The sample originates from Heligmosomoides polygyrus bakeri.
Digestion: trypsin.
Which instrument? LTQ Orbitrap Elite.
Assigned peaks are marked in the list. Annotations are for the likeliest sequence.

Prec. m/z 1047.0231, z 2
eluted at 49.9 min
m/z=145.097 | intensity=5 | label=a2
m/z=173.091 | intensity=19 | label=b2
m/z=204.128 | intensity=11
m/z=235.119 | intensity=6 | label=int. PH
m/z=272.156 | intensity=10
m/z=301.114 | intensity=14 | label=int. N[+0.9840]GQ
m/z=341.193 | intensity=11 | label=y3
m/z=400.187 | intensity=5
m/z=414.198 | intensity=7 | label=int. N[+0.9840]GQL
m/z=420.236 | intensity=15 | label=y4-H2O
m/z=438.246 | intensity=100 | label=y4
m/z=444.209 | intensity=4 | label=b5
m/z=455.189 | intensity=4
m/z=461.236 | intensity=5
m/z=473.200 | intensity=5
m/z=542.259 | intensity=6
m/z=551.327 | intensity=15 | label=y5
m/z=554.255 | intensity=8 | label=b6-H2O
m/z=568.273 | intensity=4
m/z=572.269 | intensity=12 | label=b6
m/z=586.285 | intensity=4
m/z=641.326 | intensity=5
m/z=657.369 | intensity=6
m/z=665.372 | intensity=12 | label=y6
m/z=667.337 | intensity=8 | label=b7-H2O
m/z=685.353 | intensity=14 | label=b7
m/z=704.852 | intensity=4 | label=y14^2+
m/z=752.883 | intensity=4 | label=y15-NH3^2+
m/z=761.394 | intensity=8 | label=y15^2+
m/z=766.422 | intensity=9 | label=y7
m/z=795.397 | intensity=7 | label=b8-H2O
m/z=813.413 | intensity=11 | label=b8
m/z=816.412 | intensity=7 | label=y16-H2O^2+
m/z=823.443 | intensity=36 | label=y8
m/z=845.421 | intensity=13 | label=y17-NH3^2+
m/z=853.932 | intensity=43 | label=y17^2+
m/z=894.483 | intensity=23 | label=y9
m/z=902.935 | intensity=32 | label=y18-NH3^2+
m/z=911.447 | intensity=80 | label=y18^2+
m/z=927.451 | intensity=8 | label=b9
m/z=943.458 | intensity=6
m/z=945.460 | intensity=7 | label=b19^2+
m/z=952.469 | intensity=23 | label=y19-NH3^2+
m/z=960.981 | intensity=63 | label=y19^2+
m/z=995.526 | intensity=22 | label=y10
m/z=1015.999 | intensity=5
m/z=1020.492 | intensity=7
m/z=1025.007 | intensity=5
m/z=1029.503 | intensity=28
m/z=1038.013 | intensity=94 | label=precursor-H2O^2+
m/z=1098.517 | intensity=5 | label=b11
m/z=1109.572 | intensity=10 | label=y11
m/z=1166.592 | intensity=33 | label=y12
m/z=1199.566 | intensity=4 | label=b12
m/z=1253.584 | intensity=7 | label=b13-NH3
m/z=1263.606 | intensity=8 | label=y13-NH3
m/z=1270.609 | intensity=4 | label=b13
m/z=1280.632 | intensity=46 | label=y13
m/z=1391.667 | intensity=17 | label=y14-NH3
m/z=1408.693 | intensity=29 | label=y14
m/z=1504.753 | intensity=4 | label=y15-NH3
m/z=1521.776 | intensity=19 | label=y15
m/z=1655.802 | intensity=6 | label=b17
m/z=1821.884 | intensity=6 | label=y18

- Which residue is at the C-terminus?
  The residue is lysine (K).

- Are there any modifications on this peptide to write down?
  Yes, modified as follows: deamidation on N4.

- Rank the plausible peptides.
  TAVN[+0.9840]GQLQNGNTAGTNLPHGK, 99%

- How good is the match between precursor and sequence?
  Taking 1047.0221 as the calculated m/z, the error equals +0.9 ppm.

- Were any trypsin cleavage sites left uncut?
  It has none.

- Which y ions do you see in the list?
  y3, y4, y5, y6, y7, y8, y9, y10, y11, y12, y13, y14, y15, y17, y18 and y19.

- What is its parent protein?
  SCP domain-containing protein (A0A8L8JQ17), residues 45 to 65; number of other genes with the same peptide: 1.